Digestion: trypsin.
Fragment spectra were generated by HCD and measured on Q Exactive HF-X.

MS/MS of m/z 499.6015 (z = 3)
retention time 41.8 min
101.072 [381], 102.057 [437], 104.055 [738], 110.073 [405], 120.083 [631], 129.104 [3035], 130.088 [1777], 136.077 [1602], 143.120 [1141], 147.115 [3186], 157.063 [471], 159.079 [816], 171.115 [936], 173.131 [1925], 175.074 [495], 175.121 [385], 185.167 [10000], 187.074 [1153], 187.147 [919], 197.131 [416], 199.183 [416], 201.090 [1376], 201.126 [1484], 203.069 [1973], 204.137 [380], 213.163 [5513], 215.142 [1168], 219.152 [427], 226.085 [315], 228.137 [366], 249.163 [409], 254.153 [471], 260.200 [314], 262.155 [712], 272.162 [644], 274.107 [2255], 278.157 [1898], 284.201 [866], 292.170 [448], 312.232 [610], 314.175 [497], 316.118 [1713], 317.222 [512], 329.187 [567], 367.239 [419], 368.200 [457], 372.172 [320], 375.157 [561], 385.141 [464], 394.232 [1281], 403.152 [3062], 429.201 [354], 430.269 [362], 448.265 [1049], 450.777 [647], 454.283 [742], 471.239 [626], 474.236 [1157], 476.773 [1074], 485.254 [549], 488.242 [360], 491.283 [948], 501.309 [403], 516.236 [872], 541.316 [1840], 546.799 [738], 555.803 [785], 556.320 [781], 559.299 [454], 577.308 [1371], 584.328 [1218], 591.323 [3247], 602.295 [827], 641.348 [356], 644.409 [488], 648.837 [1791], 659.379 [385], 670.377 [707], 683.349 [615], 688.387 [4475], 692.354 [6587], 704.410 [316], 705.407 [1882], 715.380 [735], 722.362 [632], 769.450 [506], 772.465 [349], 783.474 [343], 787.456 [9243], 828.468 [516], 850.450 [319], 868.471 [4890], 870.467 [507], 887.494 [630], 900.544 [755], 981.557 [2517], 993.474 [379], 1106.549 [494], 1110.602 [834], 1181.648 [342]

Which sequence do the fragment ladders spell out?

Neutral mass 1495.783 Da (precursor m/z 499.6015, 3+).

Here is the y series, read from the C-terminus and starting from water plus a proton (19.018):
y1 147.115: +128.097 = K
y2 278.157: +131.042 = M
y4 448.265: +170.108 = a gap (could be A + V, or G + L/I, in either order)
y5 577.308: +129.043 = E
y6 705.407: +128.099 = K
y7 868.471: +163.064 = Y
y8 981.557: +113.086 = L/I
y9 1110.602: +129.045 = E
y10 1181.648: +71.046 = A
Delta mass, final y ion to intact peptide (MH+): 315.14 = unidentified residues

Series: b; read from: N-terminus; start: a proton (1.007):
b2 201.126: +200.119 = a gap (could be L/I + S, or T + V, in either order)
b ion 516.236: +315.110 = a gap (could be E + W, in either order)
b ion 1106.549: +590.313 = unidentified residues
Mass difference, last b ion to MH+ minus H2O: 372.23 = unidentified residues

Between the cleavages of b 201.126 and y 1181.648, by the precursor mass: 115.02 = tentatively D
Between the cleavages of b 1106.549 and y 448.265, by the precursor mass: 57.02 = G
Between the cleavages of b 1106.549 and y 278.157, by the precursor mass: 113.09 = L/I

These steps get as far as (200.119 Da)(115.02 Da)AELYKEGLMK, leaving the gaps open. L stands for leucine or isoleucine, which have the same mass.

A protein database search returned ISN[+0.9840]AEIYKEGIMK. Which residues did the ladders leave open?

Gap 200.119 -> IS (200.116)
Gap 115.02 -> N[+0.9840] (115.027)
Calculated mass 1495.759 Da; observed 1495.783 Da.

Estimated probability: 0.99
Assigned peaks:
147.115	y1
278.157	y2
448.265	y4
577.308	y5
705.407	y6
868.471	y7
981.557	y8
491.283	y8(2+)
1110.602	y9
555.803	y9(2+)
1181.648	y10
591.323	y10(2+)
648.837	y11(2+)
692.354	y12(2+)
201.126	b2
516.236	b5
1106.549	b10
129.104	y1-H2O
130.088	y1-NH3
559.299	y5-H2O
546.799	y9-H2O(2+)
683.349	y12-H2O(2+)
173.131	a2
488.242	a5
274.107	int SN[+0.9840]A
314.175	int AEI
316.118	int N[+0.9840]AE
403.152	int SN[+0.9840]AE
429.201	int N[+0.9840]AEI
102.057	imm E
104.055	imm M
136.077	imm Y